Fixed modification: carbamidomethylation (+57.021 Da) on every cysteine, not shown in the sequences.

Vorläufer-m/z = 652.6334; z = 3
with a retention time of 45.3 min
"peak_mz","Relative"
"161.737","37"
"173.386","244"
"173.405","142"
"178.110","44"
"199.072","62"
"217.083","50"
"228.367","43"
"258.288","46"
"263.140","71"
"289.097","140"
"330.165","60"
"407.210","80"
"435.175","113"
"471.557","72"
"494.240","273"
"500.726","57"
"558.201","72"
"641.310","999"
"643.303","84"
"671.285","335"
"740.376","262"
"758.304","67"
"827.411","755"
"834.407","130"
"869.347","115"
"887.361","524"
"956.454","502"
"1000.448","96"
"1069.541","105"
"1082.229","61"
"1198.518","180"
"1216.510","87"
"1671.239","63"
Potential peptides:
1. CQPDGISELESVFSTMR [confident]
Monoisotopic mass: 1954.8765 Da | Mass error: +1.0 ppm | Intensity explained: 82% | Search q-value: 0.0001 | Species: Ferrimicrobium acidiphilum | Residues the ladder does not order: C1-Q2, P3-G5, S7-E8, T15-R17
Ions assigned: int SE-H2O = 199.072 | int SE = 217.083 | b2 = 289.097 | int ISE = 330.165 | y3 = 407.210 | y4 = 494.240 | b5 = 558.201 | y5 = 641.310 | y11++ = 643.303 | b6 = 671.285 | y6 = 740.376 | y7 = 827.411 | y15++ = 834.407 | b8-H2O = 869.347 | b8 = 887.361 | y8 = 956.454 | b9 = 1000.448 | y9 = 1069.541 | b11-H2O = 1198.518 | b11 = 1216.510

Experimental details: The sample is from Ferrimicrobium acidiphilum DSM 19497. Sample conditions: run type: fraction series; strain: DSM 19497; material: cells; fraction: basic reverse phase fraction 11. Protease: trypsin. Peptides were fragmented with HCD and the spectra were recorded on Orbitrap Fusion.